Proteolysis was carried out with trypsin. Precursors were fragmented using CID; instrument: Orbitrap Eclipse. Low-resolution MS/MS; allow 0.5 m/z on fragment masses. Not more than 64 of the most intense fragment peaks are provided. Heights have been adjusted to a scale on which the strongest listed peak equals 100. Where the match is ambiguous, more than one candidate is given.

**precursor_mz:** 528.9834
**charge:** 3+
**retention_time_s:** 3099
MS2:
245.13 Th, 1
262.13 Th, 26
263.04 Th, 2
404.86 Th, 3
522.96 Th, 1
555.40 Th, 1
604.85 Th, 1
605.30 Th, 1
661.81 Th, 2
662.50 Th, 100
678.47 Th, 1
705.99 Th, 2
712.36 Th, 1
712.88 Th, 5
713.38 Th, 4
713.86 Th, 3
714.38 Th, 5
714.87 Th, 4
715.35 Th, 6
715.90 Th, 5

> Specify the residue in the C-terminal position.
Arginine, symbol R.

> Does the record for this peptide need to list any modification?
Yes; a TMTpro tag on the N-terminus and a TMTpro tag on K2.

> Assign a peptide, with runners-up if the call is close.
(+304.21)-AK(+304.21)PGFVDSR
Match probability: 0.99
Not ruled out: none

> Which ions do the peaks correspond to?
262.13 (y(2)) | 404.86 (b(2)++) | 662.50 (b(7)++)